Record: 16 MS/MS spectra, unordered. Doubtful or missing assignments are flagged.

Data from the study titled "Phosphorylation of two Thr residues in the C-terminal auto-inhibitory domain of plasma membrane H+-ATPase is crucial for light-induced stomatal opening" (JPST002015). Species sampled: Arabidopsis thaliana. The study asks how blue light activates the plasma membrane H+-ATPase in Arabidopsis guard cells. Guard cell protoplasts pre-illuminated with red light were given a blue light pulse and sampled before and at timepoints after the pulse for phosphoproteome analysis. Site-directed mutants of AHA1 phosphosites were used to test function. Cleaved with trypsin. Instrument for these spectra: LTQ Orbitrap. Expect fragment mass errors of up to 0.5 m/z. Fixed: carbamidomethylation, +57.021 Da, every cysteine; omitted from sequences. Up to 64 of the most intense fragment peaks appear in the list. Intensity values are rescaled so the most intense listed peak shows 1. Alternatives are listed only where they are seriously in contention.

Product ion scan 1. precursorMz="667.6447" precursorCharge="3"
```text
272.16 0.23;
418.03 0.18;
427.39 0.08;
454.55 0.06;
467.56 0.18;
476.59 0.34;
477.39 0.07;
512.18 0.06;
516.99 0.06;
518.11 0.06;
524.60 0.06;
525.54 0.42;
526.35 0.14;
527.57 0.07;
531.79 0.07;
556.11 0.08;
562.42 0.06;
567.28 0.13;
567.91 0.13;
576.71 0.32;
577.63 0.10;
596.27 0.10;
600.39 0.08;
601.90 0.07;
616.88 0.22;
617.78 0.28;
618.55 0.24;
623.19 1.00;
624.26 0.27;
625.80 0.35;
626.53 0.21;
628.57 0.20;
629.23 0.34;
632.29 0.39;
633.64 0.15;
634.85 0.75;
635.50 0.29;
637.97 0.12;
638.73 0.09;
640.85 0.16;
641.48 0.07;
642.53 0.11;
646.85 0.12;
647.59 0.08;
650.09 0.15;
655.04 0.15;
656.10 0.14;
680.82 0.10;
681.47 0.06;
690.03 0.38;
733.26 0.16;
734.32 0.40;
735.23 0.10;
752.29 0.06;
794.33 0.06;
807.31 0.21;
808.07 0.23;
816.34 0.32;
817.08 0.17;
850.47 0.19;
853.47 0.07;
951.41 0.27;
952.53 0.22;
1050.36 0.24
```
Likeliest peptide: SDRKS[+79.9663]PTVVTVQPSS[+79.9663]PR (0.40) / SDRKSPT[+79.9663]VVTVQPSS[+79.9663]PR (0.20) / SDRKSPTVVT[+79.9663]VQPSS[+79.9663]PR (0.15) / S[+79.9663]DRKSPTVVTVQPSS[+79.9663]PR (0.10) / other (0.15)
Interpreted peaks under the best match:
y2	272.16
y9^2 or b9^2	525.54
b10^2 or b11-H3PO4^2	576.71
y15^3	600.39
b11-H2O^2 or y11-H2O^2	616.88
y5	623.19
y5 iso1	624.26
y11^2 or b11^2	625.80
prec-H3PO4^3	634.85
b12-H3PO4^2	640.85
b12-H2O^2	680.82
b12^2	690.03
b6-H2O or y6-H2O	733.26
y7-H3PO4	752.29
b15-H3PO4^2	816.34
y7	850.47
y8 or b8	951.41
y9 or b9	1050.36

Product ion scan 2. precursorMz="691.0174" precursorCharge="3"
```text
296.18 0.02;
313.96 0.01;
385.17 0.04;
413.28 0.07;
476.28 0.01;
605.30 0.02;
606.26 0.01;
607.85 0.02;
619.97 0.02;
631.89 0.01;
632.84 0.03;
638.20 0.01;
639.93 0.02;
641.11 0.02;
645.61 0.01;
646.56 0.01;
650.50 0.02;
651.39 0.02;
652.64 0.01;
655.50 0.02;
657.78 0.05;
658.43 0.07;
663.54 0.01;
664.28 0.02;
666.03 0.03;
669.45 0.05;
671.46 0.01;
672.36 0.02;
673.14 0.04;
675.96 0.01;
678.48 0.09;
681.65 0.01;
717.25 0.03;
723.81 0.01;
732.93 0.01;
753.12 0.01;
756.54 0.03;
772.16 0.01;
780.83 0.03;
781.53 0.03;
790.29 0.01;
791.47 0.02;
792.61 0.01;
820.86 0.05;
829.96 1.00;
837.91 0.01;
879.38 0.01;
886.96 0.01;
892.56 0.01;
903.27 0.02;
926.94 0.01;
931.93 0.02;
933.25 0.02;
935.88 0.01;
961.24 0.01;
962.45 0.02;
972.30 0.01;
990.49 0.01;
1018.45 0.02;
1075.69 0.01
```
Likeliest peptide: VTLVPPSDS[+79.9663]PELSPINTPK (0.90)
Interpreted peaks:
b4	413.28
y6	669.45
y7	756.54
y15-H3PO4^2	780.83
y15-H2O^2	820.86
y15^2	829.96

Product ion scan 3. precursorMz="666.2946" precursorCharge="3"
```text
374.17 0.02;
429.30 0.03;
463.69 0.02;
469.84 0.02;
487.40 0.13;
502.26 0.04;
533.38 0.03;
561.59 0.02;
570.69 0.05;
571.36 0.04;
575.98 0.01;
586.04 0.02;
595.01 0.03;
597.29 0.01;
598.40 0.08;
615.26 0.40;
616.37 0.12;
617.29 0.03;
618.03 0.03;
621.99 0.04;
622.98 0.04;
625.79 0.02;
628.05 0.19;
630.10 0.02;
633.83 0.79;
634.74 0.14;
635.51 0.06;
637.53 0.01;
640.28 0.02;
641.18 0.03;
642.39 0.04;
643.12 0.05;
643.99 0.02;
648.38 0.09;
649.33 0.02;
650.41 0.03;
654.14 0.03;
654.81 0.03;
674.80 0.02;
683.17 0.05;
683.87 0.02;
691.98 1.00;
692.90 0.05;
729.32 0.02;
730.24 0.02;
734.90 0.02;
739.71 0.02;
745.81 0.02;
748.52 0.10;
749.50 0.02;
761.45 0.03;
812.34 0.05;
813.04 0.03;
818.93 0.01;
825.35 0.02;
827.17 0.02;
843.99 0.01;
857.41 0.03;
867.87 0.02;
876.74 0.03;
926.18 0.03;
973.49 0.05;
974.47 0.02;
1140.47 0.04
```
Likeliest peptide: NMQQLNQS[+79.9663]PDIDGELSK (0.99)
Interpreted peaks:
b3	374.17
b8-H3PO4^2	463.69
y9^2	487.40
b4	502.26
y5	533.38
y10^2	570.69
b5-NH3	598.40
b5	615.26
b5 iso1	616.37
prec-H3PO4^3	633.83
y6	648.38
y6 iso1	649.33
b12-H3PO4^2	683.87
y12^2	691.98
y13^2	748.52
y7	761.45
y14^2	812.34
b7	857.41
y9	973.49
y9 iso1	974.47
y10	1140.47

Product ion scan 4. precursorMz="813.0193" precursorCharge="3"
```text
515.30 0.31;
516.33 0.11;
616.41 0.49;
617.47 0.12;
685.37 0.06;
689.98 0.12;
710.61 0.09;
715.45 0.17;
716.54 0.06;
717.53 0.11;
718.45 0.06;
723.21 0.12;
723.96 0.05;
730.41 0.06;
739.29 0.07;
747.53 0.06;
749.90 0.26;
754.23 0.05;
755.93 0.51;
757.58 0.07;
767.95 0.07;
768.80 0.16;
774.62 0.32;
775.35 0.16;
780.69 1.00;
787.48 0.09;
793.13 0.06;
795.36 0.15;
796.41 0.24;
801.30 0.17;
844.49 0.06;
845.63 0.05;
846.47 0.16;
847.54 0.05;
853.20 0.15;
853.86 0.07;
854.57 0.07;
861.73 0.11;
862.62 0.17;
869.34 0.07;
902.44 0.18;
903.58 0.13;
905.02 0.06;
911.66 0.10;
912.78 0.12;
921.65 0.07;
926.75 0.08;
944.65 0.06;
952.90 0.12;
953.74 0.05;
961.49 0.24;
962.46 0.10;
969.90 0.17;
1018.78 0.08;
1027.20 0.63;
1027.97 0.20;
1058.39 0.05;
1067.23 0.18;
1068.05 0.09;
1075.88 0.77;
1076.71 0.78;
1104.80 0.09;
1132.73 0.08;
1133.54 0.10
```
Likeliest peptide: ATNPDSNGSSHGT[+79.9663]GLDMVTPVSGR (0.40) / ATNPDSNGSS[+79.9663]HGTGLDMVTPVSGR (0.30) / ATNPDSNGS[+79.9663]SHGTGLDMVTPVSGR (0.15) / ATNPDS[+79.9663]NGSSHGTGLDMVTPVSGR (0.10)
Interpreted peaks under the best match:
y5	515.30
y5 iso1	516.33
y6	616.41
y6 iso1	617.47
b15-H3PO4^2	689.98
y7	715.45
y7 iso1	716.54
b16-H3PO4^2	747.53
y22^3	755.93
prec-H3PO4^3	780.69
b16-H2O^2	787.48
b16^2	796.41
b9	844.49
y8	846.47
y8 iso1	847.54
b18-H3PO4^2	862.62
y17^2	869.34
b18-H2O^2	902.44
b18^2	911.66
y18^2	926.75
b19-H2O^2	952.90
y9	961.49
y9 iso1	962.46
y19^2	969.90
y21-H3PO4^2 or y20^2	1027.20
y21^2	1075.88

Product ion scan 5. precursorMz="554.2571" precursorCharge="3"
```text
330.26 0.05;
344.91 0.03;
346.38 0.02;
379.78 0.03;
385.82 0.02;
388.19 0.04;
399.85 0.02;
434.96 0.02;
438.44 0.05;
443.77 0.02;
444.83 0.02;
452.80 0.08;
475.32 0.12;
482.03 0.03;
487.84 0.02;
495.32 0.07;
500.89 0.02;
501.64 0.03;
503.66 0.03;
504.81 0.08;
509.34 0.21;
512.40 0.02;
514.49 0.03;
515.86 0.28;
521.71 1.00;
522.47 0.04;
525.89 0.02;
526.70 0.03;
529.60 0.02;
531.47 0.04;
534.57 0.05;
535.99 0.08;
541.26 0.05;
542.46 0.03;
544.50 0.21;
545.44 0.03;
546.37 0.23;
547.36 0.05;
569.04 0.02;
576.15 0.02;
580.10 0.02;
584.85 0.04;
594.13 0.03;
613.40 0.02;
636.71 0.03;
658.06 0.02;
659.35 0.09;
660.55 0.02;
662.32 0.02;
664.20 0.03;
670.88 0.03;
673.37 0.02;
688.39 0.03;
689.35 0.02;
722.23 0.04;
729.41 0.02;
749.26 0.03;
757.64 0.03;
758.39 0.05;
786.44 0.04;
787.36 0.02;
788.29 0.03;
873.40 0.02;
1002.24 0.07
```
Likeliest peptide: GSYRELS[+79.9663]EIAEQAK (0.50) / GS[+79.9663]YRELSEIAEQAK (0.45)
Interpreted peaks under the best match:
y3	346.38
b7-H3PO4^2	388.19
b8-H3PO4^2	452.80
y4	475.32
b9-H3PO4^2	509.34
prec-H3PO4^3	521.71
b10-H3PO4^2	544.50
y5	546.37
y5 iso1	547.36
y6	659.35
b6-H2O	688.39
b6-H2O iso1	689.35
y7	788.29
b7	873.40

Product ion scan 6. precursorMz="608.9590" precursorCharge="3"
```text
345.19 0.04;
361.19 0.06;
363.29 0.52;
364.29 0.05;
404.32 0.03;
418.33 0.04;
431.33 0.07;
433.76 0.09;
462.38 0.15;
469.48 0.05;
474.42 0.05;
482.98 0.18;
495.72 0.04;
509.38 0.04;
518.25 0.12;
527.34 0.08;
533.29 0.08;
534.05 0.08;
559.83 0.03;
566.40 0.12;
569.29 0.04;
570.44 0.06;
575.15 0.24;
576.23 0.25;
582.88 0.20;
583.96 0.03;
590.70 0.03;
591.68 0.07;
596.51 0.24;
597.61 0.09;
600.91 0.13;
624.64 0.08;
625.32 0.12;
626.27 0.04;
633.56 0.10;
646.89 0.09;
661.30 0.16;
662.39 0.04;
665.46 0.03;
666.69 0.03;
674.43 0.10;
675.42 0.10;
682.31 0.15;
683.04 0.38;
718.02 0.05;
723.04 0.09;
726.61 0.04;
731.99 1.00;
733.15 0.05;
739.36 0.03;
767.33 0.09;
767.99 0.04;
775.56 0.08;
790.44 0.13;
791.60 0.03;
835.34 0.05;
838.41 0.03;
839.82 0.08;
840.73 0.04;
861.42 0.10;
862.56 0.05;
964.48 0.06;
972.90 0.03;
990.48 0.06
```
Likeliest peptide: S[+79.9663]KSLEPLEAEQAVSEK (0.55) / SKS[+79.9663]LEPLEAEQAVSEK (0.40)
Interpreted peaks under the best match:
y3-H2O	345.19
y3	363.29
y3 iso1	364.29
y8^2	431.33
b8-H3PO4^2	433.76
y4	462.38
b9-H3PO4^2	469.48
b8^2	482.98
b9^2	518.25
b5-H3PO4	527.34
y5	533.29
b10-H3PO4^2	534.05
b10^2	582.88
y11^2	600.91
b5	625.32
b5 iso1	626.27
b12-H3PO4^2	633.56
b11^2	646.89
y6	661.30
y6 iso1	662.39
y12^2	665.46
b12^2	682.31
b13-H2O^2	723.04
b14-H3PO4^2	726.61
b13^2	731.99
b14^2	775.56
y7	790.44
y7 iso1	791.60
b7	835.34
b15^2	839.82
y8	861.42
y8 iso1	862.56
b8	964.48
y9	990.48

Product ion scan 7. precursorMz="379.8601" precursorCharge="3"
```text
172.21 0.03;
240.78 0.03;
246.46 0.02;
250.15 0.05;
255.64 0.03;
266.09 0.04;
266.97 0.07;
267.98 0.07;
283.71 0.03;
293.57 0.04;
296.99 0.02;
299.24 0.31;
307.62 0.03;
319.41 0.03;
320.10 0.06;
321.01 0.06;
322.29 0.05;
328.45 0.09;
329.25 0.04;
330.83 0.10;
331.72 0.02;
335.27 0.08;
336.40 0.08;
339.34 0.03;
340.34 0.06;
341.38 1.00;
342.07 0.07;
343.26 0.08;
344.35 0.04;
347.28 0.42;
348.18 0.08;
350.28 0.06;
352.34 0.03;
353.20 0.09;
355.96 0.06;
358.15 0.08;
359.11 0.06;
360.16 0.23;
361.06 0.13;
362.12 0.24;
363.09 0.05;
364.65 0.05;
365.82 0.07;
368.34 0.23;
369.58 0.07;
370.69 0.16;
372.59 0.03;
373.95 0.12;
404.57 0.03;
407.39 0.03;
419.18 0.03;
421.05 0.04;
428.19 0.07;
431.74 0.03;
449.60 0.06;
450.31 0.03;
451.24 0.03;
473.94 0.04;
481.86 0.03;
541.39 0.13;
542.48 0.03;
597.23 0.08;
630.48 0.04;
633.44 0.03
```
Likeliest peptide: KIDALSS[+79.9663]PAR (0.90) / KIDALS[+79.9663]SPAR (0.05)
Interpreted peaks under the best match:
y5^2	299.24
y3	343.26
prec-H3PO4^3	347.28
prec-H2O^3	373.95
b4	428.19
b5	541.39
b5 iso1	542.48
y5	597.23

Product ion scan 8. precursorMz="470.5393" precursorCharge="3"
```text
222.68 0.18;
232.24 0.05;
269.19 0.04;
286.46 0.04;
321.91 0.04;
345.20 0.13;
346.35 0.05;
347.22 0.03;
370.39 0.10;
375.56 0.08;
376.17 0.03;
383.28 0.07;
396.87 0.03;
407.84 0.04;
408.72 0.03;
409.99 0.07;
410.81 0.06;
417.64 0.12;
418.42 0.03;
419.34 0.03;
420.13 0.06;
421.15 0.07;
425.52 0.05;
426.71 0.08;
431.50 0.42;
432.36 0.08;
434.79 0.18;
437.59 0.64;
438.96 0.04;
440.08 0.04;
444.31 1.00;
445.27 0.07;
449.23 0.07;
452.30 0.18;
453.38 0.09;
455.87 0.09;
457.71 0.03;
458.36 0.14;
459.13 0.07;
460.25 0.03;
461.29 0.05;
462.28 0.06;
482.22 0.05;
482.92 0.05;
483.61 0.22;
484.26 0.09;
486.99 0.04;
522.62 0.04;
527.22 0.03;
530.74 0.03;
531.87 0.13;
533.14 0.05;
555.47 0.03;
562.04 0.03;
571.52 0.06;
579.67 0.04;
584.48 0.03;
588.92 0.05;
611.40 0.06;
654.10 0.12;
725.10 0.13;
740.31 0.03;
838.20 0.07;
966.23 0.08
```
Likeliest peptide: DEESKMVM[+15.9949]PGDR (0.55) / DEESKM[+15.9949]VMPGDR (0.40)
Interpreted peaks under the best match:
y4^2	222.68
y4	444.31
y4 iso1	445.27
b4	461.29
b8^2	483.61
b8	966.23

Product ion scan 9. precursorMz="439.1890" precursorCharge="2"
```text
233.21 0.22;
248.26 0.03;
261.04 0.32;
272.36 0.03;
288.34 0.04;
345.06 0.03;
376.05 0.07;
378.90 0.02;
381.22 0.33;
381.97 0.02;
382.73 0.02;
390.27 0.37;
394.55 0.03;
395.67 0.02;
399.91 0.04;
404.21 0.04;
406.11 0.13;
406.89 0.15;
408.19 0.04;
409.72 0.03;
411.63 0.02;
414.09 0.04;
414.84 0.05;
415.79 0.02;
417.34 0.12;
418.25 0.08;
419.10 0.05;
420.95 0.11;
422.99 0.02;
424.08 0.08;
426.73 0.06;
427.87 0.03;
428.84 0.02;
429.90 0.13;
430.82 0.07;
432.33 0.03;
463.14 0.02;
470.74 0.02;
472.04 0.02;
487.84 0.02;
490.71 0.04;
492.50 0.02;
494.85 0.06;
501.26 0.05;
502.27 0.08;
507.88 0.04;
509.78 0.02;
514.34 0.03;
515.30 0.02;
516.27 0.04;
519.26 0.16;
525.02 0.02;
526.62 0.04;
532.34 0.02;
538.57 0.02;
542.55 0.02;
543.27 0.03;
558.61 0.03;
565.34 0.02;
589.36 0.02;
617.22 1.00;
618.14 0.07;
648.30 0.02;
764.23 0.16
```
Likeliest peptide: LFDSS[+79.9663]TK (0.75) / LFDS[+79.9663]STK (0.15) / LFDSST[+79.9663]K (0.10)
Interpreted peaks under the best match:
a2	233.21
b2	261.04
b3	376.05
prec-H3PO4^2	390.27
y4-H3PO4	404.21
prec-H2O^2	429.90
b4	463.14
y5-H3PO4	519.26
y5	617.22
y5 iso1	618.14
y6	764.23

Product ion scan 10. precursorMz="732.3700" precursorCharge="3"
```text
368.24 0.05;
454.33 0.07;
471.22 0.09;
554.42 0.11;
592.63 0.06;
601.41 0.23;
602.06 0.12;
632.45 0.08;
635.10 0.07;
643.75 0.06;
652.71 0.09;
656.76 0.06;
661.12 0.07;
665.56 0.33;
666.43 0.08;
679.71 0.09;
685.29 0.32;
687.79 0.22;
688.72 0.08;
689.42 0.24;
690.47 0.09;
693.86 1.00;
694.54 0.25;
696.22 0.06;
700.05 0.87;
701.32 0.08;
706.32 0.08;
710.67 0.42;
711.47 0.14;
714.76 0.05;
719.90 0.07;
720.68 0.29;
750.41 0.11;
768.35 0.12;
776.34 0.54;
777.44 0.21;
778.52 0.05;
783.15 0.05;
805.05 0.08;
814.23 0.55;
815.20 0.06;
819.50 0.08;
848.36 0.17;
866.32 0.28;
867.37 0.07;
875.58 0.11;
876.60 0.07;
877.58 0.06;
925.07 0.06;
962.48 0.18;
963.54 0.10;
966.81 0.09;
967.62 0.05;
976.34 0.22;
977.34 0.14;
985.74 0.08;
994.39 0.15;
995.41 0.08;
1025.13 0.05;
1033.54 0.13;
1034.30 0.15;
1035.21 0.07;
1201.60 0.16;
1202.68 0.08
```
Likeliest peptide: KDGTS[+79.9663]PTVKPAASVSGGVETVK (0.90) / KDGT[+79.9663]SPTVKPAASVSGGVETVK (0.05)
Interpreted peaks under the best match:
b5-H3PO4	471.22
y13^2	601.41
y6 or y19^3	632.45
y14^2	665.56
y7	689.42
y7 iso1	690.47
prec-H3PO4^3	700.05
b14-H2O^2	701.32
b14^2	710.67
b8-H3PO4	768.35
y8	776.34
y8 iso1	777.44
y17-H2O^2	805.05
y17^2	814.23
b8-H2O	848.36
b8	866.32
b8 iso1	867.37
y9	875.58
y9 iso1	876.60
b19^2	925.07
y10	962.48
y10 iso1	963.54
b9	994.39
b9 iso1	995.41
y11	1033.54
y21^2	1034.30
y13	1201.60
y13 iso1	1202.68

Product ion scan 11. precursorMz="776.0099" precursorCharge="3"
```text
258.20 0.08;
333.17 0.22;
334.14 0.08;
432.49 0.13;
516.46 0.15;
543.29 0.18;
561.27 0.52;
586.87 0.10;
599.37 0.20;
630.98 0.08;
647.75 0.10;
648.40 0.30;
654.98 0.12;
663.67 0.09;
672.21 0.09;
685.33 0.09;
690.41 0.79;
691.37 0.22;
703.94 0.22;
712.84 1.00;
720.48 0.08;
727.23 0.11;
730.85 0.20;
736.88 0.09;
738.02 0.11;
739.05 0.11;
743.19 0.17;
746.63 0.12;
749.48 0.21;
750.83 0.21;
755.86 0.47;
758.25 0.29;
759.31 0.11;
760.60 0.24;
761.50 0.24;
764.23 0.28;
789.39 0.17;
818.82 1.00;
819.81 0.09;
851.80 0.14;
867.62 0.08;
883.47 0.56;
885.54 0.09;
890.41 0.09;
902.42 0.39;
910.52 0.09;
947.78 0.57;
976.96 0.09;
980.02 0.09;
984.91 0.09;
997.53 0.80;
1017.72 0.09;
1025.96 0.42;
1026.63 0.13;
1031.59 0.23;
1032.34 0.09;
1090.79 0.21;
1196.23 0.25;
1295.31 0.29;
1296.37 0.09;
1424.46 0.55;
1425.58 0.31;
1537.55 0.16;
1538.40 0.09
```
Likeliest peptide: WAAGNSS[+79.9663]PTDEVEIVEEVGEK (0.65) / WAAGNS[+79.9663]SPTDEVEIVEEVGEK (0.30)
Interpreted peaks under the best match:
b2 or y2-H2O	258.20
y3	333.17
y9^2	516.46
y5-H2O	543.29
y5	561.27
b12^2	648.40
b13-H3PO4^2	663.67
y6-H2O	672.21
y6	690.41
y6 iso1	691.37
b13-H2O^2	703.94
b13^2	712.84
b14-H3PO4^2	720.48
y7	789.39
b15^2	818.82
b16^2	883.47
y8	902.42
b17^2	947.78
b19-H3PO4^2	976.96
b18^2	997.53
b19^2	1025.96
y9	1031.59
b20^2	1090.79
b11	1196.23
b12	1295.31
b12 iso1	1296.37
b13	1424.46
b13 iso1	1425.58
b14	1537.55
b14 iso1	1538.40

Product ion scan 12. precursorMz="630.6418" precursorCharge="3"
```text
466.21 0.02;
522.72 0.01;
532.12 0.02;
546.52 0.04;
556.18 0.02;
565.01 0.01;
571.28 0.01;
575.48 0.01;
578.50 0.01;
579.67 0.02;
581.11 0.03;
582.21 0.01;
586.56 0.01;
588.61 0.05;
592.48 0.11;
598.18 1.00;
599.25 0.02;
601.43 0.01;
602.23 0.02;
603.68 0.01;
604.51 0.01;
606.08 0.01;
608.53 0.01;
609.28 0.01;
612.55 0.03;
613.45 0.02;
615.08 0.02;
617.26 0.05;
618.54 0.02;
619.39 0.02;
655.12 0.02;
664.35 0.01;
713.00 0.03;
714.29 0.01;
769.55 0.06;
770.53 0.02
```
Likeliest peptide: S[+79.9663]GQLDHQLSNLASSKPK (0.98)
Interpreted peaks:
b5	581.11
b5 iso1	582.21
b11-H3PO4^2	588.61
prec-H3PO4^3	598.18
y6	617.26
y13^2	713.00
y14^2	769.55

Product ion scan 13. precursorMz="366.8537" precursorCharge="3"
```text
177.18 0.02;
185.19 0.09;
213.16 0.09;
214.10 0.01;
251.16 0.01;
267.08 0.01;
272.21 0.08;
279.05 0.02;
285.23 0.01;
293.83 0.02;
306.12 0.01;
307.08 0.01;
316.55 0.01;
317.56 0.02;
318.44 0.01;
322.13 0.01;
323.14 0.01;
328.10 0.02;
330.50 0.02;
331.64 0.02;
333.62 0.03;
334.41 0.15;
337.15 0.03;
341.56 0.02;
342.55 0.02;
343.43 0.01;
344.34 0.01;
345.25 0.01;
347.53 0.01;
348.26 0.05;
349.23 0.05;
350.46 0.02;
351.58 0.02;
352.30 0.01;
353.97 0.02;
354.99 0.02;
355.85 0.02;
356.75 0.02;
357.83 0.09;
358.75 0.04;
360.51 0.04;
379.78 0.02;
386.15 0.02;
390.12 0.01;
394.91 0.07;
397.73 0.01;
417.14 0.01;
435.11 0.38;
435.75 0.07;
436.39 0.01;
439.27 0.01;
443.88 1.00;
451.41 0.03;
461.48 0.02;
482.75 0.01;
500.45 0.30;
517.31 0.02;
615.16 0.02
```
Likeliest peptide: VLQRYS[+79.9663]PR (0.90)
Interpreted peaks:
a2	185.19
b2	213.16
y2	272.21
prec-H3PO4^3	334.41
y5^2	379.78
y6-H3PO4^2	394.91
y6-H2O^2 or y6-NH3^2	435.11
y6^2	443.88
y7-H3PO4^2	451.41
y7^2	500.45

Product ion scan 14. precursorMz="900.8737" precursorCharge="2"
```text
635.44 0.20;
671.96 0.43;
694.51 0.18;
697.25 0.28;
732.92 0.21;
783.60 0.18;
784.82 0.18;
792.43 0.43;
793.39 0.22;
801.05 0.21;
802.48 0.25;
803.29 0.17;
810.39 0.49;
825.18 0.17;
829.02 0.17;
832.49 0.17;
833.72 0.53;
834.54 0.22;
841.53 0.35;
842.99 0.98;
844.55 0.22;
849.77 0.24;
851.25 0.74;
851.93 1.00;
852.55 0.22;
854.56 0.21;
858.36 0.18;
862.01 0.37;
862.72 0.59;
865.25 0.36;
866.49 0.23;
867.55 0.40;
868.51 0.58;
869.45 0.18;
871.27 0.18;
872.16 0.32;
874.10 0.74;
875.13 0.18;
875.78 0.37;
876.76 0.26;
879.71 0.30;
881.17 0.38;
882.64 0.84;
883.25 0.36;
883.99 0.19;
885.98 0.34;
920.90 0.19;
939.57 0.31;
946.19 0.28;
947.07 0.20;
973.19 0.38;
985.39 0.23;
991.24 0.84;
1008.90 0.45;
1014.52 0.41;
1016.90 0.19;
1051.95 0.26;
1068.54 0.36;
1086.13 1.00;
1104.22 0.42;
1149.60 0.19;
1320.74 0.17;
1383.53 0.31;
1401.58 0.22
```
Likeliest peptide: QGTLPTVIEEDDS[+79.9663]SET (0.40) / QGTLPTVIEEDDSS[+79.9663]ET (0.35) / QGTLPTVIEEDDSSET[+79.9663] (0.10)
Interpreted peaks under the best match:
b7	697.25
y6	732.92
b8	810.39
prec-H3PO4^2	851.93
y7	862.01
b9	939.57
y8	991.24
b10	1068.54
y9	1104.22
y12	1401.58

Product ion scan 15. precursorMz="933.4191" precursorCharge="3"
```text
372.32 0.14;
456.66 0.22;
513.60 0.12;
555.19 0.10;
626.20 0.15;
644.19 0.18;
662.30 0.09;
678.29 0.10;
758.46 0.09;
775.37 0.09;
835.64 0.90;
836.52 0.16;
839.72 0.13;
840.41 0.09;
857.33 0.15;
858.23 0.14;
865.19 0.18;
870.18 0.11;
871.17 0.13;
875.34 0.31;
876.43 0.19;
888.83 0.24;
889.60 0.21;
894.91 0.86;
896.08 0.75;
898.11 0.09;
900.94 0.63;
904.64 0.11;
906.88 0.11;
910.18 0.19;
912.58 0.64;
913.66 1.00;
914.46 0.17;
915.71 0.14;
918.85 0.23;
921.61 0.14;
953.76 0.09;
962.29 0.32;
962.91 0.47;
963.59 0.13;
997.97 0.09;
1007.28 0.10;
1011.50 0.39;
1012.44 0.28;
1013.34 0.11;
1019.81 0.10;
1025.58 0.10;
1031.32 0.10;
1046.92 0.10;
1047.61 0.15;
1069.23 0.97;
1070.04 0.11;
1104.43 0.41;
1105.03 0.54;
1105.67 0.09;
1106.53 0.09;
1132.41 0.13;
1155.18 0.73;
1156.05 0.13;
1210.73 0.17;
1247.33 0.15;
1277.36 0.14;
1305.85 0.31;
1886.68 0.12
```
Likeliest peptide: TSGDETANVSS[+79.9663]PSMAEELPEQSVPKK (0.90)
Interpreted peaks:
y3	372.32
y8^2	456.66
y9^2	513.60
b7-H2O	644.19
b7	662.30
b15^2	758.46
y15^2	835.64
b9-H2O	857.33
y16-H3PO4^2	870.18
b9	875.34
b9 iso1	876.43
b18-H3PO4^2	894.91
prec-H3PO4^3	900.94
y8	912.58
y17-H3PO4^2	913.66
y16^2	918.85
b10 or y17^2	962.29
y9	1025.58
b11-H3PO4	1031.32
y19^2	1069.23
y20^2	1104.43
y21^2	1155.18
y22-H2O^2	1210.73
y23^2 or b25-H3PO4^2	1277.36
y24^2	1305.85
b18	1886.68

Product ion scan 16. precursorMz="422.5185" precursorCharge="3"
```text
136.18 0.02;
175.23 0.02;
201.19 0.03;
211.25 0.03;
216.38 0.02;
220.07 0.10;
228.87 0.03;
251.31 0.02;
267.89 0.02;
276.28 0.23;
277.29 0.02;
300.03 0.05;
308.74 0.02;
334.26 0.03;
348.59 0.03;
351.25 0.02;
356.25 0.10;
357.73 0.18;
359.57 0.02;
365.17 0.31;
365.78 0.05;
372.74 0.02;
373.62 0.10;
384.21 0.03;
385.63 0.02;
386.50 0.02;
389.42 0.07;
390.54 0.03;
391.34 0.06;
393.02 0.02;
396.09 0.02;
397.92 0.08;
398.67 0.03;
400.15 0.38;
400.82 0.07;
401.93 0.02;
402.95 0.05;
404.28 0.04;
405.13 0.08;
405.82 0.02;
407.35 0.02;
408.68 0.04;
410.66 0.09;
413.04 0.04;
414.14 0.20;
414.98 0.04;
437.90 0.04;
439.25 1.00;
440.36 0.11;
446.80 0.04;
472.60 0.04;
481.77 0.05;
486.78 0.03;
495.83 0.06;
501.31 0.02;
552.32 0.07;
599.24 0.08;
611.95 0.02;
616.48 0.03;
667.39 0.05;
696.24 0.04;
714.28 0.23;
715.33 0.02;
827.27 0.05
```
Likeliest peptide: SKS[+79.9663]SEDIYTR (0.50) / S[+79.9663]KSSEDIYTR (0.35) / SKSS[+79.9663]EDIYTR (0.10)
Interpreted peaks under the best match:
y3^2	220.07
y2	276.28
y5^2	334.26
b6^2	357.73
b7-H3PO4^2 or b3-H2O	365.17
b7-H2O^2	405.13
b7^2	414.14
y3	439.25
y3 iso1	440.36
b8-H3PO4^2	446.80
b8^2	495.83
b5-H3PO4	501.31
y4	552.32
b5	599.24
y5	667.39
b6-H2O	696.24
b6	714.28
b6 iso1	715.33
b7	827.27